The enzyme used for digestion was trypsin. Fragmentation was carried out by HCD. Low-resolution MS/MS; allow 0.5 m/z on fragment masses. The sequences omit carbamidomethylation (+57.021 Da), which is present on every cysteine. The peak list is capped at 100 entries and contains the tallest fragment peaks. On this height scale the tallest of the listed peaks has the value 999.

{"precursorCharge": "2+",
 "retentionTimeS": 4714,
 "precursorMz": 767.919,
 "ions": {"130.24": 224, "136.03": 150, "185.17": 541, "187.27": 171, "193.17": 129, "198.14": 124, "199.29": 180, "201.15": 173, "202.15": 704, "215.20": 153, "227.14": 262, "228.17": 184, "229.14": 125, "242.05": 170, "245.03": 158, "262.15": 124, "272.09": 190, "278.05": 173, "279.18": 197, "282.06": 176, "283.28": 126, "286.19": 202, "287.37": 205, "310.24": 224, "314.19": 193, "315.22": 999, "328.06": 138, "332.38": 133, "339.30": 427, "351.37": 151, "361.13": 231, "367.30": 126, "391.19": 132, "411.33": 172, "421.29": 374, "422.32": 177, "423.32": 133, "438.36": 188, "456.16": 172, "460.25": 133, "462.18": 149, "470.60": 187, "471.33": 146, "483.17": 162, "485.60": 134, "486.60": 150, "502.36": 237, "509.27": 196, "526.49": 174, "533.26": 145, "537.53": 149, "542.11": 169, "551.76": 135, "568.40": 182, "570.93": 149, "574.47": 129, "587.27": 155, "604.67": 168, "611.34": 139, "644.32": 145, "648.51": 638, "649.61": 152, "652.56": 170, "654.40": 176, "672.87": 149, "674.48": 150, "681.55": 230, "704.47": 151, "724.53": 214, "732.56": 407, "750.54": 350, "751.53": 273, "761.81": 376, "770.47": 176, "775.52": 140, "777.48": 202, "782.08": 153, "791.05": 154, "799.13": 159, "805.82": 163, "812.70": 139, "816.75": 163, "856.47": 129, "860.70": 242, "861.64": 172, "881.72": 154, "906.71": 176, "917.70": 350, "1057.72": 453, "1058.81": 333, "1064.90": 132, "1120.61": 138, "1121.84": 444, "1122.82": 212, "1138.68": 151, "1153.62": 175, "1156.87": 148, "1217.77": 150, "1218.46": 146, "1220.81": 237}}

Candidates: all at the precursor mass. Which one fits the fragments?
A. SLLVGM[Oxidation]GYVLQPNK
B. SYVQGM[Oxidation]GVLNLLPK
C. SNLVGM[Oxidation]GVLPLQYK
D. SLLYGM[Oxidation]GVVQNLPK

SNLVGM[Oxidation]GVLPLQYK, option C.

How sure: 0.99
Fragment annotation: y2 (310.24), y3 (438.36), y5 (648.51), y6 (761.81), y7 (860.70), y8 (917.70), y9 (1064.90), y10 (1121.84), y11 (1220.81), b2 (202.15), b3 (315.22), b5 (471.33), y1-NH3 (130.24), y3-NH3 (421.29), b2-NH3 (185.17), a3 (287.37), imm Y (136.03), y5 13C (649.61), y7 13C (861.64), y10 13C (1122.82)